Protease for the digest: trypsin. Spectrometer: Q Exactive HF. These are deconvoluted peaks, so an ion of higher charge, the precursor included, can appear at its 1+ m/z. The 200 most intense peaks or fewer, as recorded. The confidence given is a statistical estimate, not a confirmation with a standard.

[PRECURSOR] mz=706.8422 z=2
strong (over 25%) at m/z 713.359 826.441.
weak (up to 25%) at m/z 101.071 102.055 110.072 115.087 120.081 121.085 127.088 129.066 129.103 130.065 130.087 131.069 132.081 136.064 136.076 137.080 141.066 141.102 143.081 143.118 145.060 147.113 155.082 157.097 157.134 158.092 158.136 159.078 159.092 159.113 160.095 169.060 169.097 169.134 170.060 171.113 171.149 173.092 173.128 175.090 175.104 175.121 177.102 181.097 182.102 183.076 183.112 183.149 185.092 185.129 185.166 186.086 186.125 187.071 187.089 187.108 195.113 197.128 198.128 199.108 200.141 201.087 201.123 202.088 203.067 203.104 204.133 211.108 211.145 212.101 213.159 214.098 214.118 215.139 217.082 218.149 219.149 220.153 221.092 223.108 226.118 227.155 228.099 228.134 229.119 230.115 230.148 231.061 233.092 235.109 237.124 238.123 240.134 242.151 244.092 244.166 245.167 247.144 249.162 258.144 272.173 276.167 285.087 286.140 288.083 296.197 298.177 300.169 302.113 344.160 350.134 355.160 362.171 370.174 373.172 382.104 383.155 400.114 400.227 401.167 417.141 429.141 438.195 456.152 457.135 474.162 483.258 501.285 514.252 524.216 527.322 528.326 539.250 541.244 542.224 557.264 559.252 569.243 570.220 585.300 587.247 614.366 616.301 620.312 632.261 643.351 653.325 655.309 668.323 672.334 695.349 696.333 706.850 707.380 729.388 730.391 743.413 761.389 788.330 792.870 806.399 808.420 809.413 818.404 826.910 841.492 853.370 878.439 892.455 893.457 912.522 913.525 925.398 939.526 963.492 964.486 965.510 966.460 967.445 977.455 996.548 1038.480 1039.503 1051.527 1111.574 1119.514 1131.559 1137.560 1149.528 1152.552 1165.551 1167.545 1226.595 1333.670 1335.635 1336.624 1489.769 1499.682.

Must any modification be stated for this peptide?
No, none.

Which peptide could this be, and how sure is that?
WDDGIIPPQDTR
Certainty: 0.99
Could also be: none found

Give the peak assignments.
175.121 (y(1)), 276.167 (y(2)), 616.301 (y(5)), 713.359 (y(6)), 826.441 (y(7)), 939.526 (y(8)), 996.548 (y(9)), 1111.574 (y(10)), 1226.595 (y(11)), 302.113 (b(2)), 417.141 (b(3)), 474.162 (b(4)), 587.247 (b(5)), 158.092 (y(1)-NH3), 695.349 (y(6)-H2O), 696.333 (y(6)-NH3), 809.413 (y(7)-NH3), 456.152 (b(4)-H2O), 1119.514 (b(10)-H2O), 559.252 (a(5)), 143.118 (int. GI-CO), 171.113 (int. GI), 183.149 (int. IP-CO), 195.113 (int. PP), 203.067 (int. DD-CO), 211.145 (int. IP), 217.082 (int. DT), 226.118 (int. PQ), 231.061 (int. DD), 244.092 (int. QD), 286.140 (int. DGI), 288.083 (int. DDG), 401.167 (int. DDGI), 438.195 (int. PPQD), 539.250 (int. PPQDT), 101.071 (imm Q), 159.092 (imm W), 160.095 (imm W M+1)

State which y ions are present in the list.
y1, y2, y5, y6, y7, y8, y9, y10 and y11.

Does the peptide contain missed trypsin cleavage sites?
There are none.

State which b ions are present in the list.
b2, b3, b4 and b5.

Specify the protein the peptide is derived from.
methylcrotonoyl-CoA carboxylase (BJF96_g7895, A0AA44WDG7), residues 564 to 575 (shared; other genes: 1).